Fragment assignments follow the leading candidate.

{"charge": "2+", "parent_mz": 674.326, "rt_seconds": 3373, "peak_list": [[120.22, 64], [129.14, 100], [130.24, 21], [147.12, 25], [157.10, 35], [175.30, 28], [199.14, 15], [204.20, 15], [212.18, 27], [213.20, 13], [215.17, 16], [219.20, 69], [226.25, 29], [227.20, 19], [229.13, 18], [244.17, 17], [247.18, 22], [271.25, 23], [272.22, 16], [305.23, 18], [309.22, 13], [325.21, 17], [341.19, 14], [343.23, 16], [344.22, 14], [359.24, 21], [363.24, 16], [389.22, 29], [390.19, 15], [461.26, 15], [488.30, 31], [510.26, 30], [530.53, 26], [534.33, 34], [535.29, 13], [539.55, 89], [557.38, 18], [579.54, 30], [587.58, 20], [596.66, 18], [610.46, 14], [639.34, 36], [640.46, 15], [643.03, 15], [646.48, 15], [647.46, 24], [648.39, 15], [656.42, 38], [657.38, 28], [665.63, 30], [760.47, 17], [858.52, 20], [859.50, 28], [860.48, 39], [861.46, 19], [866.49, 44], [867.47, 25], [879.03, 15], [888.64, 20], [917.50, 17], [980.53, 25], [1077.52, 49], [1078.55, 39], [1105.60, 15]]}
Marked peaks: y_1 = 175.30, y_3 = 363.24, y_4 = 510.26, y_5 = 639.34, y_8 = 866.49, y_9 = 980.53, y_10 = 1077.52, y_10^2+ = 539.55, b_2 = 157.10, b_3 = 271.25, a_2 = 129.14, prec-18^2+ = 665.63, imm(F) = 120.22, y_5 isotope = 640.46, y_8 isotope = 867.47, y_10 isotope = 1078.55
Peptide call: GVNPNGGIEFGMR, 0.99
Monoisotopic mass: 1346.6401 Da
Intensity explained: 39%
Order not shown by the fragments: G1-V2, G6-I8, G11-M12

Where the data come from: Organism: Salmonella phage SPN3US. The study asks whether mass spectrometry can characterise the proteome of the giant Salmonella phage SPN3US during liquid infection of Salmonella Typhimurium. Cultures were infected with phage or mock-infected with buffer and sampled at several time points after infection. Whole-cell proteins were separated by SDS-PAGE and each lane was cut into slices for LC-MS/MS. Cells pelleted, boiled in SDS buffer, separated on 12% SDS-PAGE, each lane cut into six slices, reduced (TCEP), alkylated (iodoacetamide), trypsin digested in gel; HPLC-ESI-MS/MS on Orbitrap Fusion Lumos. Proteins were cut into peptides with trypsin. Spectra were acquired on Orbitrap Fusion Lumos. Low-resolution MS/MS; allow 0.5 m/z on fragment masses.